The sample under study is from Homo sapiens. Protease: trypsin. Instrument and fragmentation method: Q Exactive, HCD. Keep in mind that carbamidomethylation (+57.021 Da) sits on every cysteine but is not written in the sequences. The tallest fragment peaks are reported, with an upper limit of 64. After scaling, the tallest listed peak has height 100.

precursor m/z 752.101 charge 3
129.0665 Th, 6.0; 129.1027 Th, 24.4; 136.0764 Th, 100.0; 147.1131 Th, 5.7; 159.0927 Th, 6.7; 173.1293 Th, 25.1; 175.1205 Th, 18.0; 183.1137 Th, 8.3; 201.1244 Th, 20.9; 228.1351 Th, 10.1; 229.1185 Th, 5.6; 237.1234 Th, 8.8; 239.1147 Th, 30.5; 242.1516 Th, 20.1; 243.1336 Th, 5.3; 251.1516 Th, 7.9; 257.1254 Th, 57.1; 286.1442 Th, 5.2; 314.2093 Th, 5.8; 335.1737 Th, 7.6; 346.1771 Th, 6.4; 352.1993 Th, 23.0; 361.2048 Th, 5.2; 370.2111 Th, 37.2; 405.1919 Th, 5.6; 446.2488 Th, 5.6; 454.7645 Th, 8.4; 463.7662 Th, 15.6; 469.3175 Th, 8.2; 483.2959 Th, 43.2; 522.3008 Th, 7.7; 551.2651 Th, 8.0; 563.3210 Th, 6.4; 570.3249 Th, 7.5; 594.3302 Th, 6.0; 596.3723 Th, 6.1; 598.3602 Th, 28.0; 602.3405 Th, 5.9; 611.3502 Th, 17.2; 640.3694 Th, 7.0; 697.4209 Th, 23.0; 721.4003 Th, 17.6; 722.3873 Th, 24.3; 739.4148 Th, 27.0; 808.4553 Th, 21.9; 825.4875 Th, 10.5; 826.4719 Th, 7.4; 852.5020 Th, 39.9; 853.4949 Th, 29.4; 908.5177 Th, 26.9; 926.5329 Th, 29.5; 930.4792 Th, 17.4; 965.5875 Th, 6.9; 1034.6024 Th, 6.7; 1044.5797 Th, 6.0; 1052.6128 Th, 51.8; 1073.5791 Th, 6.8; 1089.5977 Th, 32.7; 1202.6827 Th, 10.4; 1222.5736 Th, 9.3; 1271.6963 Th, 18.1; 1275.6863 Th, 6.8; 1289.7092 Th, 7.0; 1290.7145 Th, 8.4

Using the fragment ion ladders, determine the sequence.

For precursor m/z 752.101 and charge 3+: neutral mass 2253.281 Da.

y-ion ladder, read starting at the C-terminus, from H2O plus a proton (19.018):
y2 257.1254: +238.1076 = possibly H + T
y3 370.2111: +113.0857 = L/I
y4 483.2959: +113.0848 = L/I
y5 611.3502: +128.0543 = Q
y6 739.4148: +128.0646 = Q
y7 852.5020: +113.0872 = L/I
y8 965.5875: +113.0855 = L/I
y9 1052.6128: +87.0253 = S
Mass difference, last y ion to MH+: 1201.68 = a stretch that the mass alone does not identify

We read the b series from the N-terminus, starting from a proton (1.007):
b? 469.3175: +468.3102 = a stretch that the mass alone does not identify
b? 598.3602: +129.0427 = E
b? 697.4209: +99.0607 = V
b? 825.4875: +128.0666 = Q
b? 926.5329: +101.0454 = T
b? 1089.5977: +163.0648 = Y
b? 1202.6827: +113.0850 = L/I
b? 1289.7092: +87.0265 = S

Putting the steps together: [468.3102]EVQTYLSLLQQLL[238.1076]. This is not a full sequence. Read L as L or I.

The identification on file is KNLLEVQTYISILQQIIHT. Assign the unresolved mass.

The gap of 468.3102 is KNLL, calculated 468.306.
The gap of 238.1076 is HT, calculated 238.107.
Total: 2253.273 Da calculated, 2253.281 Da from the precursor.

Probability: 0.99
Ions assigned:
y2++	129.0665
immonium Y	136.0764
internal-IS-CO	173.1293
internal-IS-H2O	183.1137
internal-IS	201.1244
internal-NL	228.1351
internal-EV	229.1185
y2-H2O	239.1147
y4++	242.1516
internal-LE	243.1336
internal-IH	251.1516
y2	257.1254
internal-ISI	314.2093
y3-H2O	352.1993
y6-H2O++	361.2048
y3	370.2111
b8-H2O++	454.7645
b8++	463.7662
b4	469.3175
y4	483.2959
y5-NH3	594.3302
b5	598.3602
y5	611.3502
b6	697.4209
y6-H2O	721.4003
y6-NH3	722.3873
y6	739.4148
b7-NH3	808.4553
b7	825.4875
y7	852.5020
b8-H2O	908.5177
b8	926.5329
y8	965.5875
y9-H2O	1034.6024
y9	1052.6128
b9	1089.5977
b10	1202.6827
b11-H2O	1271.6963
b11	1289.7092
b11 isotope	1290.7145